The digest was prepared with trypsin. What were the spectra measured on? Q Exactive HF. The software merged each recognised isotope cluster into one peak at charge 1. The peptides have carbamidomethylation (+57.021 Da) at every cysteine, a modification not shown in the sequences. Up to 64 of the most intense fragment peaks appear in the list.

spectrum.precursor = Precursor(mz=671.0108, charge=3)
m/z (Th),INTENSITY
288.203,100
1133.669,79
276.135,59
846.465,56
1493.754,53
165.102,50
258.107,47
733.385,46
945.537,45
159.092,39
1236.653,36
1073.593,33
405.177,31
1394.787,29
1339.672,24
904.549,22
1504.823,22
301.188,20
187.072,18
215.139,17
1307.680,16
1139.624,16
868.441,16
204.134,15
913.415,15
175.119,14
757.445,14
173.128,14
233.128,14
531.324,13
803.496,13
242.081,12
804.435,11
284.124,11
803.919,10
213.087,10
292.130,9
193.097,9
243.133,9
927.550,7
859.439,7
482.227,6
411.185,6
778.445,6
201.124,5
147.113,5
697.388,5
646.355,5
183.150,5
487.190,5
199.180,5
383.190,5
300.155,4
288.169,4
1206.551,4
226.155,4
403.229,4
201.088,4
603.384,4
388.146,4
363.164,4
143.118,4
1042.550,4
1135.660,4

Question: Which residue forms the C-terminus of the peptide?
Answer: Arginine, i.e. R.

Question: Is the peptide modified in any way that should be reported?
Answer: Modifications to report: none.

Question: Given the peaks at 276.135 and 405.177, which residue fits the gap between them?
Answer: The gap equals 129.042 and corresponds to glutamate (E), which has a residue mass of 129.043.

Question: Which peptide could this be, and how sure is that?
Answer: FQEIGEAYQVLSDKDLR
Reliability: confident

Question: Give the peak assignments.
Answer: 175.119 is y_1, 288.203 is y_2, 403.229 is y_3, 531.324 is y_4, 646.355 is y_5, 733.385 is y_6, 846.465 is y_7, 945.537 is y_8, 1073.593 is y_9, 1236.653 is y_10, 1307.680 is y_11, 1493.754 is y_13, 803.919 is y_14^2+, 868.441 is y_15^2+, 276.135 is b_2, 405.177 is b_3, 859.439 is y_15-H2O^2+, 388.146 is b_3-NH3, 173.128 is int(LS-CO), 187.072 is int(GE), 201.088 is int(EA), 201.124 is int(LS), 215.139 is int(EI-CO), 243.133 is int(EI), 258.107 is int(QE), 292.130 is int(YQ), 300.155 is int(EIG), 363.164 is int(AYQ)